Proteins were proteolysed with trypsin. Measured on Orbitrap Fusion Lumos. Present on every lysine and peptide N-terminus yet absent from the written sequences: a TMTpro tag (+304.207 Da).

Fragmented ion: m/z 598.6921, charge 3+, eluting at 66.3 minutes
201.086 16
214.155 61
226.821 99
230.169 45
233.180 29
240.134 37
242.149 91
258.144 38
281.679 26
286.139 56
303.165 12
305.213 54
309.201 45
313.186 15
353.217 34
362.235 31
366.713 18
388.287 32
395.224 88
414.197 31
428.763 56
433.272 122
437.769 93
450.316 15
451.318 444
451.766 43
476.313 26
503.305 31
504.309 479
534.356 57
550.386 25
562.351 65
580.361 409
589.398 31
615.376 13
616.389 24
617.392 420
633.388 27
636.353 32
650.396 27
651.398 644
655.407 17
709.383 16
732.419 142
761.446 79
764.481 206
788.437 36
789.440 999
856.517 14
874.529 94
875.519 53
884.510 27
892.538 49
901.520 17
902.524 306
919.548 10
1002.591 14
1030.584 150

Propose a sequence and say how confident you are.
- GAALN(deam)GIQIAEK - confident

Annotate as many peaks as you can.
789.440 = b6, 651.398 = y3, 504.309 = b3, 451.318 = y1, 617.392 = b4, 580.361 = y2, 902.524 = b7, 764.481 = y4, 1030.584 = b8, 732.419 = b5, 433.272 = b2, 874.529 = y5-H2O, 437.769 = y5-H2O^2, 242.149 = IQ internal, 761.446 = a6, 562.351 = y2-H2O, 214.155 = IQ-CO internal, 286.139 = LN(deam)G internal, 305.213 = cleaved tag, 875.519 = y5-NH3, 892.538 = y5, 414.197 = N(deam)GIQ internal, 589.398 = a4, 362.235 = b1, 884.510 = b7-H2O, 633.388 = y3-H2O, 476.313 = a3, 281.679 = y2-H2O^2, 201.086 = AE internal, 313.186 = QIA internal, 1002.591 = a8

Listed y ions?
y1, y2, y3, y4 and y5.